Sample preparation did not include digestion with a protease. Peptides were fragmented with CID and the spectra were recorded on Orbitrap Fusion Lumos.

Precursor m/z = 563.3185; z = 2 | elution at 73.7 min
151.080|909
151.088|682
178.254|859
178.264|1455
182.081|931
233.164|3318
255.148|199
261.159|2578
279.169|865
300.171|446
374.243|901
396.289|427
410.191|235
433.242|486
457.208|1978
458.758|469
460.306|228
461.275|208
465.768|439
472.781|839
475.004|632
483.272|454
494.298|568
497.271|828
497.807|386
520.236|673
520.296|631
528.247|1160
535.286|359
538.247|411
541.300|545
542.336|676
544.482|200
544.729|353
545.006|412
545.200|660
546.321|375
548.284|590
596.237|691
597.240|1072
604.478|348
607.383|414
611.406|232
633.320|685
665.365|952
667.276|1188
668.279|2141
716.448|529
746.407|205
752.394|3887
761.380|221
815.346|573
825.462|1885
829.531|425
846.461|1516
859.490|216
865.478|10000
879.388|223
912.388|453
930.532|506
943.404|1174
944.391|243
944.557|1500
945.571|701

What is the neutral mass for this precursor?
Take the m/z, subtract 1.00728, multiply what remains by 2, and you get 1124.622 Da.

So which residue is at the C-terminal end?
Y (tyrosine).

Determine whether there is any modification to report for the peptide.
No.

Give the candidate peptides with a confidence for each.
FILSVRLDY - 99%

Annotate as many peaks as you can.
y1 = 182.08 | a2 = 233.16 | b2 = 261.16 | b3 = 374.24 | y3 = 410.19 | y7(2+) = 433.24 | b4 = 461.28 | b8(2+) = 472.78 | b5-H2O = 542.34 | y4-H2O = 548.28 | y5 = 665.37 | b6 = 716.45 | y6 = 752.39 | b7 = 829.53 | y7 = 865.48 | b8 = 944.56
Apparently also in the isolation window: GLM(ox)DYAFQY [z=2] - y3 = 457.21 | y4 = 528.25 | b5 = 596.24 | b6 = 667.28